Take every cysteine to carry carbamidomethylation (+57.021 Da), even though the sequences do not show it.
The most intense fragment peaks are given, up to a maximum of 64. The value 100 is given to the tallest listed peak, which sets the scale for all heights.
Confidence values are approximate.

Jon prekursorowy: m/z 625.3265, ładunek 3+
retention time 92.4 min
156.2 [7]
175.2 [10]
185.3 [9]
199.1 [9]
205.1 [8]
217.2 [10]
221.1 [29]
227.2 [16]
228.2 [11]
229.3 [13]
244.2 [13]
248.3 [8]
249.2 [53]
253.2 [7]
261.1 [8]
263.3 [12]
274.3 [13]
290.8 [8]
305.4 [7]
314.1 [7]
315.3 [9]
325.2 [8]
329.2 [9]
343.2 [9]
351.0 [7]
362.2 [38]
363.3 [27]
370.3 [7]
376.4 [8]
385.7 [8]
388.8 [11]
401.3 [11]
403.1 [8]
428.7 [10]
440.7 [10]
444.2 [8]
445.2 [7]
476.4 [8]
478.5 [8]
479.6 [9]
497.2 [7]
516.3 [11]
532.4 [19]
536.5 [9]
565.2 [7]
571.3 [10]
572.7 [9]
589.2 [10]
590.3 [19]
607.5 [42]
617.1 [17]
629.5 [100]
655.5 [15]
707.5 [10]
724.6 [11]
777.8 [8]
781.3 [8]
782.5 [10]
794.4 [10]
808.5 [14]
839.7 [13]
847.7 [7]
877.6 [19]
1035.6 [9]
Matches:
1. GGEIQVALASATFPEEVR, probability 99%
Modified residues: none | Molecular formula: C82H132N22O28 | Monoisotopic mass: 1872.9581 Da | Precursor mass error: -0.3 ppm | Cleavages seen: 9 of 17 | Source protein: RNA helicase (DR_0335, Q9RXH8) | Observed mass: 1872.958 Da | Order not fixed by the main ion series: G1-E3, I4-A7, L8-A9, S10-A11
Peak identities: 175.2 y1+, 244.2 b3+, 274.3 y2+, 315.3 y5++, 388.8 y6++, 532.4 y4+, 629.5 y5+, 655.5 b7+, 877.6 y7+, 1035.6 y9+

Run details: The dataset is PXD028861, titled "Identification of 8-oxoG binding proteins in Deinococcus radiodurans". The sample originates from Deinococcus radiodurans R1 = ATCC 13939 = DSM 20539. The sample: strain: R1 (ATCC 13939); material: whole-cell lysate; genotype: wild type; treatment: 8-oxoG-modified RNA bait; medium: TGY; time: harvested at OD600 0.8; extract: RNA affinity pull-down eluate. Proteins were cut into peptides with trypsin. Fragmented using HCD. Expect fragment mass errors of up to 0.5 m/z.